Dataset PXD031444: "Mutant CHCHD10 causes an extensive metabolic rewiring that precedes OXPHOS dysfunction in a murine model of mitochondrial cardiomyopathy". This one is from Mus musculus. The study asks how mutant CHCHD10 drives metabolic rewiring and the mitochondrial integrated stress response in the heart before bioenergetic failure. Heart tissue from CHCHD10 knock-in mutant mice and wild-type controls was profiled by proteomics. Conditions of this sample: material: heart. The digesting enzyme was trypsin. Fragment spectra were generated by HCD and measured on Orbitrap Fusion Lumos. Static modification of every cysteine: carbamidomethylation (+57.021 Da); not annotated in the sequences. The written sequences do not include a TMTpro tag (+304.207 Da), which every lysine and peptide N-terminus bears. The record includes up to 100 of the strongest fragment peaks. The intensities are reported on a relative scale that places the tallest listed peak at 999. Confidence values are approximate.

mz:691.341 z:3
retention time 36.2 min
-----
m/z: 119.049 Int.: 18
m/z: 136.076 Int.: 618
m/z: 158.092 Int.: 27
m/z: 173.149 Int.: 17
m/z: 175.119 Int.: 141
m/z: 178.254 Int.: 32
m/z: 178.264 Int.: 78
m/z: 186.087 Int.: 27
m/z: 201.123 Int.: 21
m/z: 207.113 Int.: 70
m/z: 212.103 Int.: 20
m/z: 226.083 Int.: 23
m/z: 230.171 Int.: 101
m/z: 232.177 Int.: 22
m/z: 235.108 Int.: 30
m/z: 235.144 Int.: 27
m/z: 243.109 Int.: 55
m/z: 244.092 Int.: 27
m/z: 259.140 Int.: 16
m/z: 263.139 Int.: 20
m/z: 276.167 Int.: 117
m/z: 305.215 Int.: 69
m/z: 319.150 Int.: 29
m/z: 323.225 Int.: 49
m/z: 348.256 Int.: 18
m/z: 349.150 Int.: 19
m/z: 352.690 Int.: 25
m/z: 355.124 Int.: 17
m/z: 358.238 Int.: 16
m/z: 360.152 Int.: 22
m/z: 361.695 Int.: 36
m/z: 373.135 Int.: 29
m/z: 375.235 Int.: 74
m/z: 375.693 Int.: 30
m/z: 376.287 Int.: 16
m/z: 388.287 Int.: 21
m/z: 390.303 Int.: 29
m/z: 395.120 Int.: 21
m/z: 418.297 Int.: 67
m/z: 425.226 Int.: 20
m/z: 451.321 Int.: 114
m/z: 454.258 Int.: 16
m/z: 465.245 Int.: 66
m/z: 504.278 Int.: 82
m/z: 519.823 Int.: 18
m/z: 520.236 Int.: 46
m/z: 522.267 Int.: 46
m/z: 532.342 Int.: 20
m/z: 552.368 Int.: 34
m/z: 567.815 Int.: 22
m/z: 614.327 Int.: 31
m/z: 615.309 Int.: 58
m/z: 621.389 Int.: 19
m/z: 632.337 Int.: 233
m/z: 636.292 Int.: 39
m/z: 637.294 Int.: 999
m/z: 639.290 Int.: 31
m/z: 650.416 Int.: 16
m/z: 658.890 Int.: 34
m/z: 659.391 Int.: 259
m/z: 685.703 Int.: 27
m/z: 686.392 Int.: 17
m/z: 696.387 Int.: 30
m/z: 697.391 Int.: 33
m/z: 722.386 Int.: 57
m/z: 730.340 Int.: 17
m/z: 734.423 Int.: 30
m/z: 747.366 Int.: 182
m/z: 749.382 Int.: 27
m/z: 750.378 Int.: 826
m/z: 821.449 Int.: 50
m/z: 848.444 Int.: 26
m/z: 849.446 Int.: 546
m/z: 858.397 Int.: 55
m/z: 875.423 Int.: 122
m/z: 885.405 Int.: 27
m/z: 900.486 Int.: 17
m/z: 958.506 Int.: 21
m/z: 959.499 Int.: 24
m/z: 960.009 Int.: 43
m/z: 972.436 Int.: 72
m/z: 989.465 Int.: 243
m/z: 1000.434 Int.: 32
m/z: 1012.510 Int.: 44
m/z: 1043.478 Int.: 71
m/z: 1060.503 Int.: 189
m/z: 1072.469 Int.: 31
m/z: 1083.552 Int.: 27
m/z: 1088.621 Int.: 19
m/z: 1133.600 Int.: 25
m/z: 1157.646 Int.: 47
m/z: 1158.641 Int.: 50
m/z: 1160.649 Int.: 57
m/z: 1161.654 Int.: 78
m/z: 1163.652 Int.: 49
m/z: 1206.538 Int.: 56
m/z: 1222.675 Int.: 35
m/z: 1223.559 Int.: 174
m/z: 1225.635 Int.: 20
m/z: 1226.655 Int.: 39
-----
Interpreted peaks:
* 136.076 = immonium Y
* 158.092 = y1-NH3
* 175.119 = y1
* 186.087 = int(AN)
* 201.123 = int(VT)
* 207.113 = int(YA-CO)
* 235.108 = int(YA)
* 235.144 = int(VY-CO)
* 243.109 = int(NQ)
* 244.092 = int(QD)
* 259.140 = y2-NH3
* 263.139 = int(VY)
* 276.167 = y2
* 305.215 = intact tag
* 349.150 = int(YAN)
* 355.124 = int(DQE-H2O)
* 373.135 = int(DQE)
* 375.235 = y3
* 465.245 = b1
* 504.278 = y4
* 522.267 = b2
* 614.327 = y5-H2O
* 615.309 = y5-NH3
* 632.337 = y5
* 637.294 = b3
* 722.386 = a4
* 730.340 = y6-NH3
* 747.366 = y6
* 750.378 = b4
* 821.449 = a5
* 849.446 = b5
* 858.397 = y7-NH3
* 875.423 = y7
* 972.436 = y8-NH3
* 989.465 = y8
* 1012.510 = b6
* 1043.478 = y9-NH3
* 1060.503 = y9
* 1083.552 = b7
* 1206.538 = y10-NH3
* 1223.559 = y10
Candidate: CGDIVYANQDQEVTR - very strong
Share of listed intensity explained: 72% | Cleavages seen: 14 of 14 | Source protein: CMRF35-like molecule 9 (Cd300lg, Q1ERP8) | Organism: Mus musculus | Measured neutral mass: 2071.001 Da